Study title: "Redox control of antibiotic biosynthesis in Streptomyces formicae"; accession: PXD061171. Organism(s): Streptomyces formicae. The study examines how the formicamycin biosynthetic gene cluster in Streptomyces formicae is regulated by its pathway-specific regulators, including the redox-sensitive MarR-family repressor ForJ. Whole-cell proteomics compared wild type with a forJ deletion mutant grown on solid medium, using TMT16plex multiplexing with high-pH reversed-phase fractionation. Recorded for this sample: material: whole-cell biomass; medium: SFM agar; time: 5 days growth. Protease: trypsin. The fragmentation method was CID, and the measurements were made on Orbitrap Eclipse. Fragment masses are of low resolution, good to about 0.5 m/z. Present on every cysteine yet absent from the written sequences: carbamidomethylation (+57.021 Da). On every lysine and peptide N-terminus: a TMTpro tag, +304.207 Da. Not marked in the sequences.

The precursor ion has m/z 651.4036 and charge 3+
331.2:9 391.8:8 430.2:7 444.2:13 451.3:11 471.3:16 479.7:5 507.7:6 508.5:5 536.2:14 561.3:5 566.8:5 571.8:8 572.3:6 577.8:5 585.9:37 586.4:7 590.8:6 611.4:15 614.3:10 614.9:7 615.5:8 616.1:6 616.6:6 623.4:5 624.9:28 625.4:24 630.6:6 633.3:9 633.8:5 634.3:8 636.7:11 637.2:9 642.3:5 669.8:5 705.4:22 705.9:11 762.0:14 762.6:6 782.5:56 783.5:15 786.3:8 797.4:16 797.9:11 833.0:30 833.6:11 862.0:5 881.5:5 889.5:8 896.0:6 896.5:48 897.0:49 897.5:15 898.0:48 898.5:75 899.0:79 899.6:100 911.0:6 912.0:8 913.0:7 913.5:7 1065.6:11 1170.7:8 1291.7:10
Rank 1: VTRPEALVPAALAALR
Estimated confidence: 99%
Mods: only the fixed ones
Monoisotopic mass: 1951.1903 Da
Explained intensity: 32%
Backbone bonds with an ion: 10 of 15
Protein match: Epi-inositol hydrolase (KY5_2883c, A0A291Q849)
Protein positions: 164-179
Organism: Streptomyces formicae
Observed mass: 1951.189 Da
Assigned peaks: 430.2 -> y4 | 614.3 -> y6 +AL | 782.5 -> y8 +PA | 391.8 -> y8 2+ | 881.5 -> y9 +V | 1065.6 -> y11 +AL | 1291.7 -> y13 +PE | 331.2 -> b3 2+ +VTR | 444.2 -> b5 2+ +PE | 536.2 -> b7 2+ +AL | 1170.7 -> b8 +V | 585.9 -> b8 2+ | 705.4 -> b11 2+ +PAA | 762.0 -> b12 2+ +L | 797.4 -> b13 2+ +A | 833.0 -> b14 2+ +A | 889.5 -> b15 2+ +L | 625.4 -> b9-H2O 2+ | 633.3 -> a3 | 783.5 -> y8 isotope